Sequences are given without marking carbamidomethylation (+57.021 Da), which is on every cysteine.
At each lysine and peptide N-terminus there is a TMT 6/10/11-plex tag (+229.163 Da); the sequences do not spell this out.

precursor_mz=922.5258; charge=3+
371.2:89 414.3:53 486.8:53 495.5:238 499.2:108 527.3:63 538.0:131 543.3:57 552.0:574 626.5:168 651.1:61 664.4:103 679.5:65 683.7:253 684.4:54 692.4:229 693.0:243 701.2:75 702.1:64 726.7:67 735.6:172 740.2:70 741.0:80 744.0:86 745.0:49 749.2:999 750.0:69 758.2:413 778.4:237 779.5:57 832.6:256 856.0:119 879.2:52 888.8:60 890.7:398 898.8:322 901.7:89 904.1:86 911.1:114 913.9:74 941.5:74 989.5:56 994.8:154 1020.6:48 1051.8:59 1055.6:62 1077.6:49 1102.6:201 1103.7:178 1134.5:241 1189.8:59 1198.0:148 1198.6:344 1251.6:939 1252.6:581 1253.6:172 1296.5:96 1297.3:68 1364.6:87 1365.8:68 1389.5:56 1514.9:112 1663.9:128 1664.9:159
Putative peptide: LAIHNPNLPTTLPVNSQNIQPVR
Match confidence: near certain
Mods: only the fixed ones
Elemental formula: C120[13C]4H206N35[15N]O35
Calculated mass: 2764.5551 Da
Intensity explained: 71%
Cleavages seen: 16 of 22
Taxon: Homo sapiens
Residues the ladder does not order: L1-A2, P6-N7, P9-T10, P13-V14, S16-Q17, P21-V22
Annotation:
371.2 89 y3
414.3 53 b2
486.8 53 ?
495.5 238 b7^2
499.2 108 y4
527.3 63 b3
538.0 131 ?
543.3 57 ?
552.0 574 b8^2
626.5 168 y11^2
651.1 61 b10^2
664.4 103 b4
679.5 65 ?
683.7 253 ?
684.4 54 ?
692.4 229 b11-18^2
693.0 243 ?
701.2 75 b11^2
702.1 64 ?
726.7 67 ?
735.6 172 ?
740.2 70 ?
741.0 80 ?
744.0 86 ?
745.0 49 ?
749.2 999 b12-18^2
750.0 69 ?
758.2 413 b12^2
778.4 237 b5
779.5 57 b5 M+1
832.6 256 y15^2
856.0 119 b14^2
879.2 52 ?
888.8 60 y16^2
890.7 398 ?
898.8 322 ?
901.7 89 ?
904.1 86 b15-18^2
911.1 114 ?
913.9 74 ?
941.5 74 y8
989.5 56 b7
994.8 154 y18^2
1020.6 48 b17^2
1051.8 59 y19^2
1055.6 62 y9
1077.6 49 b18^2
1102.6 201 b8
1103.7 178 b8 M+1
1134.5 241 b19^2
1189.8 59 ?
1198.0 148 ?
1198.6 344 b20^2
1251.6 939 y11
1252.6 581 y11 M+1
1253.6 172 ?
1296.5 96 b22^2
1297.3 68 ?
1364.6 87 y12
1365.8 68 y12 M+1
1389.5 56 ?
1514.9 112 b12
1663.9 128 y15
1664.9 159 y15 M+1

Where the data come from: Species sampled: Homo sapiens. Proteolytic enzyme: trypsin. Acquisition details: instrument Orbitrap Fusion Lumos, fragmentation CID. MS2 resolution: low (0.5 m/z tolerance).